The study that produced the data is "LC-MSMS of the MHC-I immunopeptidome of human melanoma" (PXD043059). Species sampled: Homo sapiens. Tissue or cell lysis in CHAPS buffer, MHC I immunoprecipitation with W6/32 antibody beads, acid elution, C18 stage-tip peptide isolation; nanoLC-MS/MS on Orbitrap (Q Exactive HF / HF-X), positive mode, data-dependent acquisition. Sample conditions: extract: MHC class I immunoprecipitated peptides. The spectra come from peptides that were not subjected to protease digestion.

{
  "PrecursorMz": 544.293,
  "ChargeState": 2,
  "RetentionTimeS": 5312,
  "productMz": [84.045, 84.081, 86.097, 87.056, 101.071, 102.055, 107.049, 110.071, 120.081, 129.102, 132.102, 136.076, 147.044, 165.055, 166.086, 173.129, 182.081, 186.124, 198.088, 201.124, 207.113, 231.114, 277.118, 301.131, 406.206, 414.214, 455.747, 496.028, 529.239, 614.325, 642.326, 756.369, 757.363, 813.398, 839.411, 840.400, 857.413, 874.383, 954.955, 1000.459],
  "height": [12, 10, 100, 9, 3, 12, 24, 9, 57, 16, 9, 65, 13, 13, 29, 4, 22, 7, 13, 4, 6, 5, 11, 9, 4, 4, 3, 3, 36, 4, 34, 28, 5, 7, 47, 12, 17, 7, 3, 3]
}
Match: HYLDINTVL
Probability correct: 0.99
Other contenders: none
Modified residues: none
Chemical formula: C50H78N12O15
Explained intensity: 57%
Bond coverage: 7 of 8
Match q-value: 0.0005
Residues the ladder does not order: H1-Y2
Peak assignments: 86.097 = imm. L/I, 87.056 = imm. N, 110.071 = imm. H, 132.102 = y(1), 136.076 = imm. Y, 173.129 = internal TV-CO, 201.124 = internal TV, 301.131 = b(2), 414.214 = b(3), 529.239 = b(4), 642.326 = b(5), 756.369 = b(6), 839.411 = b(7)-H2O, 840.400 = b(7)-NH3, 857.413 = b(7)